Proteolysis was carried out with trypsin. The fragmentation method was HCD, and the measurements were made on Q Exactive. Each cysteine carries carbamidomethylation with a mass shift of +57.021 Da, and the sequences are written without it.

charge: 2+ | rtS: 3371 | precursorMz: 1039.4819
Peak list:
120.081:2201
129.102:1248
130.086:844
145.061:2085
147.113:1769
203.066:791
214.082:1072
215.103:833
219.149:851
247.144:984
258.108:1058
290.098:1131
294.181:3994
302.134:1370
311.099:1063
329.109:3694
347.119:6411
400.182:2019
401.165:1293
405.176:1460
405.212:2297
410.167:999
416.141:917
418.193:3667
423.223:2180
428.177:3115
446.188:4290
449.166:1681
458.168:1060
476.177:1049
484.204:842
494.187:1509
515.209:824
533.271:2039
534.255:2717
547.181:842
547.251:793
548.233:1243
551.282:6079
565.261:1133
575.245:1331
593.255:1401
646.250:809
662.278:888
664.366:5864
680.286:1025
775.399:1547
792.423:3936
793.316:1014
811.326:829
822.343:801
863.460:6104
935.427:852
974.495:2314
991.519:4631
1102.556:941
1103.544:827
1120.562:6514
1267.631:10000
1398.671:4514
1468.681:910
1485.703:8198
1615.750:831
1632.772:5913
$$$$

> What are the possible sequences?
GSSN[+0.9840]VFSMFEQAQIQEFK
Certainty: 0.99

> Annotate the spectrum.
120.081 = F immonium, 129.102 = y1-H2O, 130.086 = y1-NH3, 145.061 = b2, 147.113 = y1, 203.066 = int SN[+0.9840], 214.082 = b3-H2O, 215.103 = int N[+0.9840]V, 219.149 = int VF-CO, 247.144 = int VF, 258.108 = int EQ, 290.098 = int SSN[+0.9840], 294.181 = y2, 302.134 = int SN[+0.9840]V, 329.109 = b4-H2O, 347.119 = b4, 405.176 = int FEQ, 405.212 = y3-H2O, 418.193 = a5, 423.223 = y3, 428.177 = b5-H2O, 446.188 = b5, 533.271 = y4-H2O, 534.255 = y4-NH3, 551.282 = y4, 565.261 = a6, 575.245 = b6-H2O, 593.255 = b6, 662.278 = b7-H2O, 664.366 = y5, 680.286 = b7, 775.399 = y6-NH3, 792.423 = y6, 793.316 = b8-H2O, 811.326 = b8, 863.460 = y7, 974.495 = y8-NH3, 991.519 = y8, 1102.556 = y9-H2O, 1103.544 = y9-NH3, 1120.562 = y9, 1267.631 = y10, 1398.671 = y11, 1468.681 = y12-NH3, 1485.703 = y12, 1615.750 = y13-NH3, 1632.772 = y13

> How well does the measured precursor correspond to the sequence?
A theoretical m/z of 1039.4804 puts the error at +1.4 ppm.

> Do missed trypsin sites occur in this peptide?
No.